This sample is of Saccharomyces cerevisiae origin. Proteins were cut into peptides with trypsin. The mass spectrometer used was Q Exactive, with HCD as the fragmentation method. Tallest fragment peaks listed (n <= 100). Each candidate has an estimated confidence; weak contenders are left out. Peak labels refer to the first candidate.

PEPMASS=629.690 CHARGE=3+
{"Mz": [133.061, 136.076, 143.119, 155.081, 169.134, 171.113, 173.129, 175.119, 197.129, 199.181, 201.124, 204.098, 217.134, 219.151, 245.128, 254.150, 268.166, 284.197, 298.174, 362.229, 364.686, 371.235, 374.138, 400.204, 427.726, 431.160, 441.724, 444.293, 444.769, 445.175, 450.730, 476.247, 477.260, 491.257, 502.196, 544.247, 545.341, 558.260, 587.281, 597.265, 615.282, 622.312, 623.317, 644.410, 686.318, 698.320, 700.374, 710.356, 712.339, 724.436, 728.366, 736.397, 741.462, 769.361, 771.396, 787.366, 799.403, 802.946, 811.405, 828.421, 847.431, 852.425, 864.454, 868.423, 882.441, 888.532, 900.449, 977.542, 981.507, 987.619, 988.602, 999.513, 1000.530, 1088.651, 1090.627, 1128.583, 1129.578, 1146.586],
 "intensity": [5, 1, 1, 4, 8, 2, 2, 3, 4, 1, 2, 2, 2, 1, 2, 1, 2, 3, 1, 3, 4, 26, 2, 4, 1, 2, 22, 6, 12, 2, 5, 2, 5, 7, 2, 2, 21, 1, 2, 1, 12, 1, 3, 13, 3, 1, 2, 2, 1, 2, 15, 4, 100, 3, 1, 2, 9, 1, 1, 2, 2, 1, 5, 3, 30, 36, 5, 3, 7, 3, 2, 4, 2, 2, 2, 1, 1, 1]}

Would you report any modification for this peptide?
Yes. Present: oxidation on M4.

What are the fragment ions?
y1 175.119, y4 444.293, y5 545.341, y6 644.410, y7 741.462, y7^2+ 371.235, y8 888.532, y8^2+ 444.769, y10 1088.651, b2 171.113, b3 268.166, b5 544.247, b6 615.282, b7 728.366, b8 799.403, b9 900.449, b10 999.513, b11 1146.586, y7-NH3 724.436, y7-H2O^2+ 362.229, b6-H2O 597.265, b7-H2O 710.356, b9-H2O 882.441, b10-H2O 981.507, b11-H2O 1128.583, a2 143.119, a7 700.374, internal GP 155.081, internal PV-CO 169.134, internal TV-CO 173.129, internal PV 197.129, internal TV 201.124, internal FP-CO 217.134, internal FP 245.128, internal PVT 298.174, internal PM[Oxidation]E 374.138, internal GPM[Oxidation]E 431.160, internal PM[Oxidation]EA 445.175, internal PM[Oxidation]EAI 558.260, b11-H2O 13C 1129.578

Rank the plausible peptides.
* IGPM[Oxidation]EAIATVFPVTGLVR (90%)

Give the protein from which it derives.
5'-3' exoribonuclease 1 (XRN1, P22147), residues 861 to 878.